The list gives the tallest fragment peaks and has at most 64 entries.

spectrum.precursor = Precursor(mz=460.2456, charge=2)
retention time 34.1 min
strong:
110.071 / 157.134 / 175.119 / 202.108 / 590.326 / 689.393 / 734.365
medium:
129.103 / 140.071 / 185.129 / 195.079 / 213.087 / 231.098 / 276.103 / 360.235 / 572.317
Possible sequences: {"ETVETGKR": "99%"}
Chemical formula: C37H66N12O15
Monoisotopic mass: 918.4771 Da
Backbone bonds with an ion: 4 of 7
Specificity: one end was not made by the enzyme
Order not shown by the fragments: E1-T2, E4-T5, G6-K7
Peak annotations: 175.119 y1 | 213.087 b2-18 | 231.098 b2 | 360.235 y3 | 572.317 y5-18 | 590.326 y5 | 689.393 y6

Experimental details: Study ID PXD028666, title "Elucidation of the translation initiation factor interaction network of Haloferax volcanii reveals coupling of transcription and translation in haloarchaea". Taxonomy: Haloferax volcanii. Recorded for this sample: material: cytoplasmic extract, nickel affinity eluate; extract: His6-tag co-affinity isolation, tryptic digest. Cleavage enzyme: trypsin. Note that the data were acquired on LTQ Orbitrap Velos with HCD fragmentation.